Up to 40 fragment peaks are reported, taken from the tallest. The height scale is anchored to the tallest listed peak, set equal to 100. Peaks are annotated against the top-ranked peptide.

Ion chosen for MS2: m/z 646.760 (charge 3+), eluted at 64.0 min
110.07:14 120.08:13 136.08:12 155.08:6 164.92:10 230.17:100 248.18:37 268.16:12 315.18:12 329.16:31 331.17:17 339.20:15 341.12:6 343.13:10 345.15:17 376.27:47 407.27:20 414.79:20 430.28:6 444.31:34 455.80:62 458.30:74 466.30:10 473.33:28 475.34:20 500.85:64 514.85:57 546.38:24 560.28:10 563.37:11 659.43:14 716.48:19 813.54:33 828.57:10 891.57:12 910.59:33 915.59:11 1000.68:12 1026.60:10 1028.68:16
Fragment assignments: 155.08 internal-PG, 230.17 tag ion, 268.16 internal-PGL, 339.20 internal-PGLA, 376.27 y_1, 407.27 y_6^2, 414.79 b_3^2, 455.80 y_7^2, 458.30 b_4^2, 475.34 y_2, 514.85 b_5^2, 546.38 y_3, 563.37 b_6^2, 716.48 y_5, 813.54 y_6, 828.57 b_3, 910.59 y_7, 915.59 b_4, 1000.68 a_5, 1028.68 b_5
Ranked matches:
1. [TMT6plex]-LK[TMT6plex]QSLPPGLAVK[TMT6plex] (high, 99%)
Modified residues: a TMT 6/10/11-plex tag on the N-terminus, a TMT 6/10/11-plex tag on K2 and a TMT 6/10/11-plex tag on K12; Theoretical neutral mass: 1937.2646 Da; Matched intensity: 62%; Cleavages seen: 8 of 11; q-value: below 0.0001; Order taken from the database: L1-Q3, G8-L9

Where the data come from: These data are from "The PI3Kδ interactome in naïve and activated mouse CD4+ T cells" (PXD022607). In terms of species, the sample is from Mus musculus. Experimental condition: material: CD4+ T cell blasts; extract: streptavidin affinity purification; mixed: p110δ-AviTag vs control pull-down, unstimulated vs TCR-stimulated. Cleaved with trypsin. Fragmentation was carried out by HCD, with Q Exactive Plus as the instrument.